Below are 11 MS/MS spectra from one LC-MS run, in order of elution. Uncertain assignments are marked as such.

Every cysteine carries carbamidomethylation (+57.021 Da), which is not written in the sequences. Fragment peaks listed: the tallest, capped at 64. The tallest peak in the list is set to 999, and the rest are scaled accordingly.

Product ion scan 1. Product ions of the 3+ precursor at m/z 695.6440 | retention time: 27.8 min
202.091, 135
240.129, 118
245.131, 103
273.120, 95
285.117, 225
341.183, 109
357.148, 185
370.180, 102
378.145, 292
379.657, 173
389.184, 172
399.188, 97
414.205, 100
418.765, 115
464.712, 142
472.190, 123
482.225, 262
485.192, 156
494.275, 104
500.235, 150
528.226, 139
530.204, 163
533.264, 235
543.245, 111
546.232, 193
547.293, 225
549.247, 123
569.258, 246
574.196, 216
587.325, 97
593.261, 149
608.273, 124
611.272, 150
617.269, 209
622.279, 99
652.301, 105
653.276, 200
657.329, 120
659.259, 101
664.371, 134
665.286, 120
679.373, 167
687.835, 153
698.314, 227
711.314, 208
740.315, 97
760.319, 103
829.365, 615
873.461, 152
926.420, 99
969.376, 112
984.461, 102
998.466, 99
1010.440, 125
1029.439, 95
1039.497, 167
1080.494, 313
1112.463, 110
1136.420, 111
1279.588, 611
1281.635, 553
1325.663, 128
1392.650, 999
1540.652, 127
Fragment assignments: 378.145 is y3+; 482.225 is b5-H2O+; 500.235 is b5+; 528.226 is y5-H2O+; 546.232 is y5+; 611.272 is b6-H2O+; 617.269 is y6+; 740.315 is b7-H2O+; 829.365 is b8+; 926.420 is b9+
Top candidate: EVEAAEEAPAAEAEAAPATEE
Certainty: 0.90
Precursor mass error: +1.5 ppm | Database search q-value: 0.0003 | From protein: Small ribosomal subunit protein uS2 (rpsB, A5FJG9) | Species: Flavobacterium johnsoniae | Order not shown by the fragments: E1-A5, E6-A8, A10-A15, P17-A18, T19-E21

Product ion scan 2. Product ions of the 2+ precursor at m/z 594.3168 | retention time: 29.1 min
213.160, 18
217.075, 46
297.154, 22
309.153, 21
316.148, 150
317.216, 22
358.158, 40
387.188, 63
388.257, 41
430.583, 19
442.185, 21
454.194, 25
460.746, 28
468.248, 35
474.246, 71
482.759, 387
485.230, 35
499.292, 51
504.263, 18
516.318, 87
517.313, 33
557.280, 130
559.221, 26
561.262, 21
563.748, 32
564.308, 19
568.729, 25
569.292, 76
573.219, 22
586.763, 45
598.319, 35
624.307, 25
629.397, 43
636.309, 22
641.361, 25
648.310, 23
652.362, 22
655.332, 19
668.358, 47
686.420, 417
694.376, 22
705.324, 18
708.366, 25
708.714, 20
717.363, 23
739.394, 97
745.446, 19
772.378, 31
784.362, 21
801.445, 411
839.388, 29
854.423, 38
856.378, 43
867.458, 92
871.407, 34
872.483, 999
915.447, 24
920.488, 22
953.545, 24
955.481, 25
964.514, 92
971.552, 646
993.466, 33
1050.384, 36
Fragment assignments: 316.148 is b3+; 317.216 is y3+; 387.188 is b4+; 388.257 is y4+; 499.292 is y5-NH3+; 516.318 is y5+; 629.397 is y6+; 686.420 is y7+; 801.445 is y8+; 871.407 is b9+; 872.483 is y9+; 953.545 is y10-H2O+; 971.552 is y10+
Top candidate: SEVADGIQALGK
Certainty: 0.99
Precursor mass error: -0.3 ppm | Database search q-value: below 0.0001 | From protein: histidine kinase (SAMN05444388_104230, A0A1M5MNF0) | Species: Flavobacterium johnsoniae | Order not shown by the fragments: S1-E2, L10-K12

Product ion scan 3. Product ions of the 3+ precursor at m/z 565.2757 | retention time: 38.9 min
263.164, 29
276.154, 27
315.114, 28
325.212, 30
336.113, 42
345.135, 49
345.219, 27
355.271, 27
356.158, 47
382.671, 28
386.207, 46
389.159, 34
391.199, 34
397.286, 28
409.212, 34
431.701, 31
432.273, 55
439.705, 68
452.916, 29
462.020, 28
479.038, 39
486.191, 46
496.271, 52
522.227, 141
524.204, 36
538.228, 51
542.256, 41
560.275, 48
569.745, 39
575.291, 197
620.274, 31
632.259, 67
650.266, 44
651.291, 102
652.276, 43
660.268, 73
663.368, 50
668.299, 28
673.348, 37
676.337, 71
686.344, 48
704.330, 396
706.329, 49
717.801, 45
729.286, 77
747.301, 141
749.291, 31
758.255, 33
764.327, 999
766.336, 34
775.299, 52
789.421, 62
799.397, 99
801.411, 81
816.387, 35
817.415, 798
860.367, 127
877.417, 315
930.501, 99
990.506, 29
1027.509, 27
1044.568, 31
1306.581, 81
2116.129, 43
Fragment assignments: 276.154 is y2+; 382.671 is y6++; 409.212 is b7++; 522.227 is y4+; 560.275 is y9++; 575.291 is b5+; 676.337 is a6+; 704.330 is b6+; 747.301 is y6-NH3+; 764.327 is y6+; 789.421 is a7+; 799.397 is b7-H2O+; 817.415 is b7+; 877.417 is y7+; 930.501 is b8+; 990.506 is y8+; 1027.509 is b9-NH3+
Top candidate: KISMDELINQMDEK
Certainty: 0.90
Precursor mass error: -0.6 ppm | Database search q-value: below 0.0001 | From protein: Cobalt-zinc-cadmium resistance protein CzcA (SAMN05444388_1218, A0A1M5VXK3) | Species: Flavobacterium johnsoniae | Order not shown by the fragments: K1-D5, N9-Q10, M11-D12, E13-K14

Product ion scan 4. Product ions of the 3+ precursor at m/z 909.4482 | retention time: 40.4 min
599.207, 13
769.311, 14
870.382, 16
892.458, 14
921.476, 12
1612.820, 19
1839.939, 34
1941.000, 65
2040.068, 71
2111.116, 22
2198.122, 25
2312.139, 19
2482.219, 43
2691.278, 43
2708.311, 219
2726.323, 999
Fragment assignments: 599.207 is b6-NH3+; 769.311 is b8-NH3+; 1612.820 is y15+; 1839.939 is y18+; 1941.000 is y19+; 2040.068 is y20+; 2111.116 is y21+; 2198.122 is y22+; 2312.139 is y23+; 2726.323 is p+
Top candidate: QDGNNSAVTGGIGSEHLTDIANTIDVK
Certainty: 0.90
Precursor mass error: +2.7 ppm | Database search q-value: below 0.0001 | From protein: DUF3570 domain-containing protein (BKM63_16685, A0A1J7BP85) | Species: Flavobacterium johnsoniae | Order not shown by the fragments: Q1-N4, G10-I12, G13-K27

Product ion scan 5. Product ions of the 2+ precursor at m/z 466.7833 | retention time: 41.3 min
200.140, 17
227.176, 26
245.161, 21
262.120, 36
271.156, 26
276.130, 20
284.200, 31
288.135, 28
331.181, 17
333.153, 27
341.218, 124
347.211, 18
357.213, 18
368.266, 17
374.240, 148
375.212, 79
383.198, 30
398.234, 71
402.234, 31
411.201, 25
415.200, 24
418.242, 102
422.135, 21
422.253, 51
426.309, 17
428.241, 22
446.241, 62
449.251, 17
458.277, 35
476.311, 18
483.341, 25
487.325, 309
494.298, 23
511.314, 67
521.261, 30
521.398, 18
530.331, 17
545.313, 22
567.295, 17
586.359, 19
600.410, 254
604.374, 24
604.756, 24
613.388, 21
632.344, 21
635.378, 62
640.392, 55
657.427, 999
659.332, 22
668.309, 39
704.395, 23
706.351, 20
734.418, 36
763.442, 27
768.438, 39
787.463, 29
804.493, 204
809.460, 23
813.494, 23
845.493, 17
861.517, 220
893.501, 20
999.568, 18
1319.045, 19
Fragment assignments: 333.153 is b3+; 341.218 is internal-LIN; 357.213 is y3-NH3+; 374.240 is y3+; 446.241 is b4+; 487.325 is y4+; 600.410 is y5+; 768.438 is b7-H2O+
Top candidate: GQFLINLK
Certainty: 0.85
Precursor mass error: +3.2 ppm | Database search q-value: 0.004 | From protein: PKD domain containing protein (Fjoh_0603, A5FMD3) | Species: Flavobacterium johnsoniae | Order not shown by the fragments: G1-F3, N6-K8

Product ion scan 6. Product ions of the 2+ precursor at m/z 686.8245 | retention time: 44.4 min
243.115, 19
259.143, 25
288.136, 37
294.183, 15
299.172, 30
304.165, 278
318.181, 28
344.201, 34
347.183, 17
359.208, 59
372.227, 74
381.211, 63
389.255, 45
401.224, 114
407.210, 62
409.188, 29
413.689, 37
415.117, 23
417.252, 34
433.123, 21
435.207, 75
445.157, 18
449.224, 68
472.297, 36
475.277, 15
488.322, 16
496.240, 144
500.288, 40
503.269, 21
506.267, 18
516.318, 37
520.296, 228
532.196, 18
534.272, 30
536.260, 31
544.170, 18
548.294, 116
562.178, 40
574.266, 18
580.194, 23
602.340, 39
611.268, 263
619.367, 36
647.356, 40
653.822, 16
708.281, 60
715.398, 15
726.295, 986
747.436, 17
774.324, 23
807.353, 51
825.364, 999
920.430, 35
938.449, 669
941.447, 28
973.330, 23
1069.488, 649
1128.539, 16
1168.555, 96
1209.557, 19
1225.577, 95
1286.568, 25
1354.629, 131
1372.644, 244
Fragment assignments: 304.165 is y2+; 435.207 is y3+; 548.294 is y4+; 807.353 is b6-H2O+; 825.364 is b6+; 920.430 is b7-H2O+; 938.449 is b7+; 1069.488 is b8+; 1128.539 is y8-H2O+; 1225.577 is y9-H2O+; 1372.644 is p+
Top candidate: EPFCYKLMER
Certainty: 0.55

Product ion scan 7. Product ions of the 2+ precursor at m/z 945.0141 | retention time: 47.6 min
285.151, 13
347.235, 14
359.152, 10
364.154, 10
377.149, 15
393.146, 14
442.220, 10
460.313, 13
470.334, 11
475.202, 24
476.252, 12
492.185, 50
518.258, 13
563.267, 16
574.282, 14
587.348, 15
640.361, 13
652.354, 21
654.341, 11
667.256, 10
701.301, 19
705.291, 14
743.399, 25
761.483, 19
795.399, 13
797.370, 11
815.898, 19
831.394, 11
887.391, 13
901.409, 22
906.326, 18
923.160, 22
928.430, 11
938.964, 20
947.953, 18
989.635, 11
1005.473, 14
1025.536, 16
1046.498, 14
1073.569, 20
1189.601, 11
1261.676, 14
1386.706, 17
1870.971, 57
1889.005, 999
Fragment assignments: 347.235 is y3+; 359.152 is b3-H2O+; 460.313 is y4+; 492.185 is b4+; 761.483 is y7+; 901.409 is b8+
Top candidate: (-17.03)-QQHDPNVVQVSTLLSIK
Certainty: 0.90
Precursor mass error: +4.3 ppm | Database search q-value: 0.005 | From protein: Biotin synthase (bioB, A5FLT1) | Species: Flavobacterium johnsoniae | Order not shown by the fragments: Q1-D4, P5-V8, Q9-V10, S11-L13, S15-K17

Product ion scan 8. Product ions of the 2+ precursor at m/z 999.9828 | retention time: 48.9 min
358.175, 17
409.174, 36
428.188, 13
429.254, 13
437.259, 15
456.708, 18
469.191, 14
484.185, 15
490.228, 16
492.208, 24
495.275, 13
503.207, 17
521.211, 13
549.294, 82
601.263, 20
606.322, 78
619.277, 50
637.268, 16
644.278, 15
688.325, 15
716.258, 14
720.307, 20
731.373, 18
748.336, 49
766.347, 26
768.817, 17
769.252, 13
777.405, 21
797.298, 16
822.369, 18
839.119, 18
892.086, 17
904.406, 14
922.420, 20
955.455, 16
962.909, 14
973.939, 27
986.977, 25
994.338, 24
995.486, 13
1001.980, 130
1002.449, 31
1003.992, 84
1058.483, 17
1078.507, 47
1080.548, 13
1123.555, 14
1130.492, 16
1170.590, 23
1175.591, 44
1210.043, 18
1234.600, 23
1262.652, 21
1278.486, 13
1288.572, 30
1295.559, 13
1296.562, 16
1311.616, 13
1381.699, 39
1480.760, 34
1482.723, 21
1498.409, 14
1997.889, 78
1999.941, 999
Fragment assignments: 549.294 is y5+; 601.263 is b6-NH3+; 606.322 is y6+; 748.336 is b7-NH3+; 822.369 is b8+; 904.406 is b9-NH3+; 1234.600 is y12+; 1381.699 is y13+; 1480.760 is y14+
Top candidate: ENGAFVFGVCNVVGSSISR
Certainty: 0.90
Precursor mass error: -5.9 ppm | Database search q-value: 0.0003 | From protein: Glutamine--fructose-6-phosphate aminotransferase [isomerizing] (glmS, A0A1M5R4V5) | Species: Flavobacterium johnsoniae | Order not shown by the fragments: E1-F5, V9-V13, S15-R19

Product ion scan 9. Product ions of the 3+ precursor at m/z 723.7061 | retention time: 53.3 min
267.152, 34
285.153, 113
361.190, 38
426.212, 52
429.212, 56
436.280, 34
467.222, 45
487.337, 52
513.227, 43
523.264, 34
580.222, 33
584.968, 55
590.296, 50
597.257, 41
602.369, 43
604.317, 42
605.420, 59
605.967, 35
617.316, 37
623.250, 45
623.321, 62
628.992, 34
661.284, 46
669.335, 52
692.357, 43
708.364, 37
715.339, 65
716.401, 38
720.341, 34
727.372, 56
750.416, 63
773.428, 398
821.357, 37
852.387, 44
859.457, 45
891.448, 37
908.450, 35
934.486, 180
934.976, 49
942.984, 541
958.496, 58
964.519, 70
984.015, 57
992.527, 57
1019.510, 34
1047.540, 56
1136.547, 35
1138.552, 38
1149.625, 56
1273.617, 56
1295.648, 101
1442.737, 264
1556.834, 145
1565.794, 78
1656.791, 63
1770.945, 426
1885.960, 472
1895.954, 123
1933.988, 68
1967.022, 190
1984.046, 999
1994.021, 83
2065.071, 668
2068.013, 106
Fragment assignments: 285.153 is b3+; 429.212 is internal-VNNT; 487.337 is y4+; 597.257 is b6-NH3+; 602.369 is y5+; 628.992 is y16+++; 716.401 is y6+; 727.372 is b7+; 773.428 is y7+; 934.486 is y16-NH3++; 942.984 is y16++; 984.015 is y17-NH3++; 992.527 is y17++; 1019.510 is y18-NH3++; 1136.547 is b10+; 1442.737 is y12+; 1770.945 is y15+; 1967.022 is y17-NH3+; 1984.046 is y17+
Top candidate: NAVNNTLFFDFLGNDALKR
Certainty: 0.99
Precursor mass error: -2.3 ppm | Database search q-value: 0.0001 | Order not shown by the fragments: N1-A2, N5-L7, F8-D10, F11-L12, A16-R19

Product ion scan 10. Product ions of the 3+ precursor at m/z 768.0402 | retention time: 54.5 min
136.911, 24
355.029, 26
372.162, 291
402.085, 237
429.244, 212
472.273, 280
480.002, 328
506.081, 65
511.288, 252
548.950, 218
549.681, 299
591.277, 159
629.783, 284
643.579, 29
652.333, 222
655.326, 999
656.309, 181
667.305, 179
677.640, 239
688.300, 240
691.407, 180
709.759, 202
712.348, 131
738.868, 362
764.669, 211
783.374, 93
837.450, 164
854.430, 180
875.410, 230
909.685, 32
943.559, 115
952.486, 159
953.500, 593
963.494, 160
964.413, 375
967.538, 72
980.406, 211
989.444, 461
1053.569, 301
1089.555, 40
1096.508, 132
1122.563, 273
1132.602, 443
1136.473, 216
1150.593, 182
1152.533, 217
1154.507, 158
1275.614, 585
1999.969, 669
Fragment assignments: 655.326 is y5+; 667.305 is y11-NH3++; 712.348 is y6+; 837.450 is b8+; 875.410 is y7+; 952.486 is b9+; 989.444 is y8+; 1132.602 is b11-H2O+; 1150.593 is b11+; 1152.533 is y9+; 1999.969 is y17-NH3+
Top candidate: VADPINNLDVVYNYGAFDFR
Certainty: 0.90
Precursor mass error: -3.4 ppm | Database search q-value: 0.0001 | From protein: Lnb N-terminal periplasmic domain-containing protein (BKM63_02845, A0A1J7CNL3) | Species: Flavobacterium johnsoniae | Order not shown by the fragments: V1-L8, A16-R20

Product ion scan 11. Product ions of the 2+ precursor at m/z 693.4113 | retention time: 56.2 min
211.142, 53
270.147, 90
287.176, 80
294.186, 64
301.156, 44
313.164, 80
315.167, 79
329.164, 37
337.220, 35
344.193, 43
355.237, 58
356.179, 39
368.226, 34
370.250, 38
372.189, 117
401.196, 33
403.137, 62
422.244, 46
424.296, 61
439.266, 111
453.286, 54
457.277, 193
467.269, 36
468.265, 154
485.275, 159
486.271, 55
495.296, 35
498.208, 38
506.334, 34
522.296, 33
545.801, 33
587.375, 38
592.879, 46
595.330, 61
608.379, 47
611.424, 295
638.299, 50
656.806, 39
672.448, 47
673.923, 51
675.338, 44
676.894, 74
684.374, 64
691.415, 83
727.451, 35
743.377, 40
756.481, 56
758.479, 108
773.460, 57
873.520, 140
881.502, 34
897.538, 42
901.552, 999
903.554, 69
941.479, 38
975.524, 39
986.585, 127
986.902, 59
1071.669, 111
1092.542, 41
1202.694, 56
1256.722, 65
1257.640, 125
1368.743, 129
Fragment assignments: 294.186 is y2+; 315.167 is b4+; 344.193 is a5+; 372.189 is b5+; 457.277 is a6+; 467.269 is b6-H2O+; 485.275 is b6+; 495.296 is internal-PLANV; 506.334 is y4+; 592.879 is y11++; 608.379 is internal-PLANVI; 691.415 is y6+; 901.552 is y8+; 1071.669 is y10+
Top candidate: GSGIGLPLANVIFK
Certainty: 0.99
Precursor mass error: +0.2 ppm | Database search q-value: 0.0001 | From protein: histidine kinase (SAMN05444388_10746, A0A1M5QJ22) | Species: Flavobacterium johnsoniae | Order not shown by the fragments: G1-G3, P7-L8, A9-N10, V11-I12, F13-K14

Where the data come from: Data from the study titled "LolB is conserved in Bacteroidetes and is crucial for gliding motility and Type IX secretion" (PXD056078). The sample material stems from Flavobacterium johnsoniae. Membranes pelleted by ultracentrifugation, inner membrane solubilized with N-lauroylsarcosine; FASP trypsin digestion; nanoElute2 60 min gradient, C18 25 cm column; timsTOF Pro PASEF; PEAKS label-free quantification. Protein digestion was performed with trypsin. The peptides were measured on timsTOF Pro.